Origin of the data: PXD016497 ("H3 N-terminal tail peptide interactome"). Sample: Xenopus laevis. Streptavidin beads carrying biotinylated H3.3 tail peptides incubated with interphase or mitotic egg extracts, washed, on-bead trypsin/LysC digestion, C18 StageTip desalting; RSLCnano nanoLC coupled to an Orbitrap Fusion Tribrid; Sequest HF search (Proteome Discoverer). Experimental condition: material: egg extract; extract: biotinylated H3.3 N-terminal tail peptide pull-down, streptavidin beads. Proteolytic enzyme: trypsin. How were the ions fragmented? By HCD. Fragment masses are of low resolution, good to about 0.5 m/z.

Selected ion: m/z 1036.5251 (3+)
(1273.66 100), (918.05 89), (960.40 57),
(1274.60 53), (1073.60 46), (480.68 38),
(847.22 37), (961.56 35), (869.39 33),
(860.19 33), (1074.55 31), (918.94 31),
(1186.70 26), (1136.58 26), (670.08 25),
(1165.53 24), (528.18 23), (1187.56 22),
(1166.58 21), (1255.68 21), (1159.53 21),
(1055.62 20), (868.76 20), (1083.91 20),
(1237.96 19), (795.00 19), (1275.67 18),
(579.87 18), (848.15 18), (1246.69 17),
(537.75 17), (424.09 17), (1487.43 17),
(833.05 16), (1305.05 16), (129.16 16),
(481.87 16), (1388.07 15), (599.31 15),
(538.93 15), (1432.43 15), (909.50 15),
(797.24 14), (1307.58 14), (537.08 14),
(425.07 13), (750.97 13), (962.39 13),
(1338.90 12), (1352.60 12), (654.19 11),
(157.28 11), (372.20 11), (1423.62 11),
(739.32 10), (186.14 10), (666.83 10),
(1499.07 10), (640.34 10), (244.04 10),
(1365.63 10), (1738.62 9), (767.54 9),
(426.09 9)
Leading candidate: RASGQAFELILSPPSMDAAPDLSITS[Phospho]PKK (confidence 75%); RASGQAFELILSPPSMDAAPDLSIT[Phospho]SPKK (confidence 5%)
The doubt is over which residue is modified.
Organism: Xenopus laevis | Measured neutral mass: 3106.553 Da
Peak identities (first sequence): 640.34: y5, 1165.53: y10, 1307.58: y12, 869.39: y16 2+, 918.05: y17 2+, 1305.05: y24 2+, 847.22: b8, 424.09: b8 2+, 960.40: b9, 480.68: b9 2+, 1073.60: b10, 537.75: b10 2+, 1186.70: b11, 1273.66: b12, 1055.62: b10-H2O, 1352.60: b13-H2O, 129.16: a1 or y1-H2O, 372.20: y3 or b4, 1255.68: b12-H2O or y24-H3PO4 2+, 848.15: b8 isotope, 1166.58: y10 isotope, 1187.56: b11 isotope, 1274.60: b12 isotope